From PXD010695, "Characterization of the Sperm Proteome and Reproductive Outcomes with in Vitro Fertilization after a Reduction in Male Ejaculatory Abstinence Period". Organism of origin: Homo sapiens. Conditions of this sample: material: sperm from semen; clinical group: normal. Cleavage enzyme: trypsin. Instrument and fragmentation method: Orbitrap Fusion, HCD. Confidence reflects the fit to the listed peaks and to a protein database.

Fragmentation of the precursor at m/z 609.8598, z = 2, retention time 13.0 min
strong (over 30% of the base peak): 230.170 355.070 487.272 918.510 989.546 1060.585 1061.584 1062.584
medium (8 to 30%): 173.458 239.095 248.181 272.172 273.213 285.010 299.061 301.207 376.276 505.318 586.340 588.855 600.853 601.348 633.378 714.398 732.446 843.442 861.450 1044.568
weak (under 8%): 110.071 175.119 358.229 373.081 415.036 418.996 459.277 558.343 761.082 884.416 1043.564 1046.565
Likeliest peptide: [TMT6plex]-AGEVQEK[TMT6plex], 0.99
Formula: C47[13C]8H93N11[15N]2O17
Error: +2.4 ppm
Share of listed intensity explained: 40%
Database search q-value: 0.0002
Protein match: Cilia- and flagella-associated protein 251 (CFAP251, Q8TBY9)
Protein positions: 81-87
Order not fixed by the main ion series: none
Labelled peaks: 230.170 -> intact tag, 273.213 -> a1, 301.207 -> b1, 358.229 -> b2, 376.276 -> y1, 459.277 -> a3, 487.272 -> b3, 505.318 -> y2, 558.343 -> a4, 586.340 -> b4, 600.853 -> precursor-18(2+), 601.348 -> precursor-17(2+), 633.378 -> y3, 714.398 -> b5, 732.446 -> y4, 843.442 -> b6, 918.510 -> y6